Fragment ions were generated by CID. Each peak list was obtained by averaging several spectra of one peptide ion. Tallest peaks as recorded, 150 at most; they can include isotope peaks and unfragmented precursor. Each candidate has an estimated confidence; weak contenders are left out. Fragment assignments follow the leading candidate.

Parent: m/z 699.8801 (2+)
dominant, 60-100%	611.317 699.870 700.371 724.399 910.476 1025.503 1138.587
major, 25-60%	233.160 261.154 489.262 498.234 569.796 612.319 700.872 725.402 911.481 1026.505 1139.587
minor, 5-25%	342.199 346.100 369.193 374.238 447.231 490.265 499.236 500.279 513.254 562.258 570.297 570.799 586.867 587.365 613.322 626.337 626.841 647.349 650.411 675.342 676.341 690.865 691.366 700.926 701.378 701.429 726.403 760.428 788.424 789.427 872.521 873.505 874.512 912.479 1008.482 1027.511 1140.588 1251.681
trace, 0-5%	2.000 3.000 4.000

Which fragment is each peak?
{"233.160": "a2", "261.154": "b2", "342.199": "int LLD", "369.193": "y3", "374.238": "b3", "447.231": "y7-NH3++", "489.262": "b4", "490.265": "b4 isotope", "498.234": "y4", "499.236": "y4 isotope", "513.254": "y8++", "569.796": "y9++", "570.297": "y9++ isotope", "570.799": "y9++ 2nd isotope", "611.317": "y5", "612.319": "y5 isotope", "613.322": "y5 2nd isotope", "626.337": "y10++", "626.841": "y10++ isotope", "647.349": "a5", "675.342": "b5", "676.341": "b5 isotope", "690.865": "precursor-H2O++", "691.366": "precursor-H2O++ isotope", "699.870": "precursor++", "700.371": "precursor++ isotope", "700.872": "precursor++ 2nd isotope", "701.378": "precursor++ 3rd isotope", "724.399": "y6", "725.402": "y6 isotope", "726.403": "y6 2nd isotope", "760.428": "a6", "788.424": "b6", "789.427": "b6 isotope", "910.476": "y7", "911.481": "y7 isotope", "912.479": "y7 2nd isotope", "1008.482": "y8-NH3", "1025.503": "y8", "1026.505": "y8 isotope", "1027.511": "y8 2nd isotope", "1138.587": "y9", "1139.587": "y9 isotope", "1140.588": "y9 2nd isotope"}

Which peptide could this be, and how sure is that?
{"FLLDWLIEGHR": 0.99}

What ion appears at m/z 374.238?
m/z 374.238, ion b3, the first 3 residues (FLL), charge 1+.

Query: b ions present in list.
b2, b3, b4, b5 and b6.

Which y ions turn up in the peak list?
y3, y4, y5, y6, y7, y8, y9 and y10.